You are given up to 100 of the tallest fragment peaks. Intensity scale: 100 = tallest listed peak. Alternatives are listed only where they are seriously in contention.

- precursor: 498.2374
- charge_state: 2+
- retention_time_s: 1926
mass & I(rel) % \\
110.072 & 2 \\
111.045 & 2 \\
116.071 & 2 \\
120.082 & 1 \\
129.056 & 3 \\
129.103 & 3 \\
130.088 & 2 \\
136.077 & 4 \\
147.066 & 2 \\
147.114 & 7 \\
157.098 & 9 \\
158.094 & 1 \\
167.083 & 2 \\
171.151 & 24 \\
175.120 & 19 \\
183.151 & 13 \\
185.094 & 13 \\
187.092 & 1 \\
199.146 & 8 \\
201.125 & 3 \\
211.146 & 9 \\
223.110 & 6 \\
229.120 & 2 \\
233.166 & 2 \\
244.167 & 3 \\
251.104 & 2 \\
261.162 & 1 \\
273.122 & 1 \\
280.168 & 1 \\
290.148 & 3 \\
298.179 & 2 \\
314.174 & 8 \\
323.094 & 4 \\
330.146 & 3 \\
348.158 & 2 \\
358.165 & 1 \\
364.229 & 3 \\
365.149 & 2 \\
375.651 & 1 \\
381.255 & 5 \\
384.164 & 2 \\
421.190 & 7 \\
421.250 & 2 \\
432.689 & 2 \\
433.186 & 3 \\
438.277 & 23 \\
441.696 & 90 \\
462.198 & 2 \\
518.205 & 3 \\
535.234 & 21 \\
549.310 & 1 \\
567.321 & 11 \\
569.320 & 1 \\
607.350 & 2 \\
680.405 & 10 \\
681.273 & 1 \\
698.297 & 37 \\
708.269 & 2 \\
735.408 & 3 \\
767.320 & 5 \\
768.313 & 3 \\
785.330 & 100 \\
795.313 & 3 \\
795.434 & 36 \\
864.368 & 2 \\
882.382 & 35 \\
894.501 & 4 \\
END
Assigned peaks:
175.120,y1 +R
290.148,y2 +D
421.190,y3 +M
535.234,y4 +N
698.297,y5 +Y
785.330,y6 +S
882.382,y7 +P
441.696,y7^2
211.146,b2 +LP
298.179,b3 +S
158.094,y1-NH3
273.122,y2-NH3
518.205,y4-NH3
681.273,y5-NH3
767.320,y6-H2O
384.164,y6-H2O^2
864.368,y7-H2O
432.689,y7-H2O^2
433.186,y7-NH3^2
280.168,b3-H2O
183.151,a2
157.098,PS-CO internal
167.083,PS-H2O internal
185.094,PS internal
223.110,SY-CO internal
251.104,SY internal
330.146,PSY-H2O internal
348.158,PSY internal
365.149,SYN internal
708.269,PSYNMD internal
136.077,imm Y
Match: LPSYNMDR
Confidence: high
Other possibilities: -
Cleavages seen: 7 of 7
Species: Homo sapiens
Precursor neutral mass: 994.460 Da
Order taken from the database: none

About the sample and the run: The material is from Homo sapiens. Fragmentation was done with HCD.